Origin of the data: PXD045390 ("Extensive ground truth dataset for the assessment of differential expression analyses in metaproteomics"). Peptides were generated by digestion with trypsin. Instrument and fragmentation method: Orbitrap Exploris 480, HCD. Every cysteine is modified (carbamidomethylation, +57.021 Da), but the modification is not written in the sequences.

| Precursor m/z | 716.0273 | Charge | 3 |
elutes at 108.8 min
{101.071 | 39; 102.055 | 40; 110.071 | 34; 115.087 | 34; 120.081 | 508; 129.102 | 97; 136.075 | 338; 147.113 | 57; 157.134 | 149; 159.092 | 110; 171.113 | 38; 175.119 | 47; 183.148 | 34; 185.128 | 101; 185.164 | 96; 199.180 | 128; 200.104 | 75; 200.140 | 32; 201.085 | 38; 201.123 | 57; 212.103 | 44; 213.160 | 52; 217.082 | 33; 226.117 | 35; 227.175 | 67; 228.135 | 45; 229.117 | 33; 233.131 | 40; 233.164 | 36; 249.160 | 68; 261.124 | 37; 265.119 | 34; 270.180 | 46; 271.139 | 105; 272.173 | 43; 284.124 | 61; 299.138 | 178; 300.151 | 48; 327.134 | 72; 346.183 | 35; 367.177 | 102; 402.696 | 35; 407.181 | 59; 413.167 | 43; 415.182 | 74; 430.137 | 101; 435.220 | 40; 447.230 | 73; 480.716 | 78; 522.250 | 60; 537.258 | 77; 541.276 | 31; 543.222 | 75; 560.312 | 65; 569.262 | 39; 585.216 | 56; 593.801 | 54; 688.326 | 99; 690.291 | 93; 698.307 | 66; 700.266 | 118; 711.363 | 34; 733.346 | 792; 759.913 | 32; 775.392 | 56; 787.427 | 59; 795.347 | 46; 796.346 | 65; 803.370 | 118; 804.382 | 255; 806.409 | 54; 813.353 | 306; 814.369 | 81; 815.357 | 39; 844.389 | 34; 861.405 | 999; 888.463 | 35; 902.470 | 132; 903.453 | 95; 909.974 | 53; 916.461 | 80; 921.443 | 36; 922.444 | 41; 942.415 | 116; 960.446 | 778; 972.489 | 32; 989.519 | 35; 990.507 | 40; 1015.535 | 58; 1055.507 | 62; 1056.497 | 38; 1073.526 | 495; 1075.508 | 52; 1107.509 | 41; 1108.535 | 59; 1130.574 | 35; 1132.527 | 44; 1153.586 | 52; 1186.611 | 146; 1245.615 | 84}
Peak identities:
a1+: 101.071
Imm-F: 120.081
y1-H2O+: 129.102
y1+: 147.113
int. IV-CO: 185.164
int. II-CO: 199.180
b2+: 200.104
int. DL-CO: 201.123
int. PN: 212.103
int. IV: 213.160
int. APG: 226.117
int. II: 227.175
int. VGA: 228.135
int. DL: 229.117
int. IVG: 270.180
b3+: 271.139
y7++: 367.177
y8++: 402.696
int. PGCD: 430.137
y4+: 435.220
y5+: 522.250
int. PGCDL: 543.222
int. PGCDLF: 690.291
b7+: 700.266
y7+: 733.346
b8-H2O+: 795.347
y8+: 804.382
b8+: 813.353
y9-NH3+: 844.389
y9+: 861.405
b9-H2O+: 942.415
b10-H2O+: 1055.507
b10-NH3+: 1056.497
parent++: 1073.526
ID: QAAPGCDLFIIVGAPNSSNSK (0.99)
Mods: only the fixed ones
Bonds covered: 10 of 20
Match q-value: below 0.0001
Residues the ladder does not order: Q1-A2, P4-D7, F9-V12, P15-N16, S18-S20
Another precursor seems to contribute: ALDDIDNLLTGNR, charge 2, m/z 715.37; its peaks: y1+ 175.119, b2+ 185.128, y3+ 346.183, b4+ 415.182, y4+ 447.230, y5+ 560.312, y8+ 902.470, y10+ 1130.574